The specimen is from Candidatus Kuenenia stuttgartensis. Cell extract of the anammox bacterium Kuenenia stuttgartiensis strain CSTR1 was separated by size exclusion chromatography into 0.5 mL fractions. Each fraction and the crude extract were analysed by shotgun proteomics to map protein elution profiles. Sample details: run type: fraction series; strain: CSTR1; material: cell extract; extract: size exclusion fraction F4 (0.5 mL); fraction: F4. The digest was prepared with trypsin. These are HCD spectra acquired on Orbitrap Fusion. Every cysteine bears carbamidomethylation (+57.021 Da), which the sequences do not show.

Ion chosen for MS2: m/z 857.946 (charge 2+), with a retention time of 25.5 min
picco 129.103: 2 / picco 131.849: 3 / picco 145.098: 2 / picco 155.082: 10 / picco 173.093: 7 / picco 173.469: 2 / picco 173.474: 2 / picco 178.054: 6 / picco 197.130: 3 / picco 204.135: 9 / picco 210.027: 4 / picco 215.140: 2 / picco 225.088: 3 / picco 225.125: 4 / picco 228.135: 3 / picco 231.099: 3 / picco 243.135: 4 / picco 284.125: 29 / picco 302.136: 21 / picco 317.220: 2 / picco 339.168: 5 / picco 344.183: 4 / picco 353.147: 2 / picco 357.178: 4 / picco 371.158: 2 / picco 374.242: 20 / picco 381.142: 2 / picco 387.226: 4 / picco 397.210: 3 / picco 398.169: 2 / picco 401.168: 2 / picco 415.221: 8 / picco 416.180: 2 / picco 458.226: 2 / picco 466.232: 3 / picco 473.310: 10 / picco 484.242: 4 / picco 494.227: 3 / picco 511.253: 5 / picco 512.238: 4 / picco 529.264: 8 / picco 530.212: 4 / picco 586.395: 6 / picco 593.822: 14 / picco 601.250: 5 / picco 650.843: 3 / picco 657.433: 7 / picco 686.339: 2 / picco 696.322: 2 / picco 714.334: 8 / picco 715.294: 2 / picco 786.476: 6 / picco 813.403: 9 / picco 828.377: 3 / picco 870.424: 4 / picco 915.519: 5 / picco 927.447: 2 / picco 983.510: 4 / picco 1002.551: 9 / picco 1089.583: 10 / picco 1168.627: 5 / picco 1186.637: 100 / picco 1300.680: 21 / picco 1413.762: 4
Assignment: ATELNPSSEEALVGLGK
Est. probability: 0.99
Not ruled out: none
Theoretical neutral mass: 1713.8785 Da | Backbone bonds with an ion: 14 of 16 | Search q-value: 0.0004 | Organism: Kuenenia stuttgartiensis | Observed mass: 1713.877 Da | Order not shown by the fragments: A1-T2, G16-K17
What each peak is: y1-H2O 129.103, a2 145.098, b2-H2O 155.082, b2 173.093, y2 204.135, int. EL-CO 215.140, int. EL-H2O 225.125, int. LN 228.135, int. TE 231.099, int. EL 243.135, b3-H2O 284.125, b3 302.136, y3 317.220, int. ELN-H2O 339.168, int. TEL 344.183, int. ELN 357.178, y4 374.242, a4 387.226, b4-H2O 397.210, int. PSSE 401.168, b4 415.221, int. TELN 458.226, y5 473.310, b5-H2O 511.253, b5-NH3 512.238, b5 529.264, int. PSSEE 530.212, y6 586.395, y12++ 593.822, int. PSSEEA 601.250, y13++ 650.843, y7 657.433, b7-NH3 696.322, y8 786.476, y9 915.519, y10 1002.551, y11 1089.583, y12-H2O 1168.627, y12 1186.637, y13 1300.680, y14 1413.762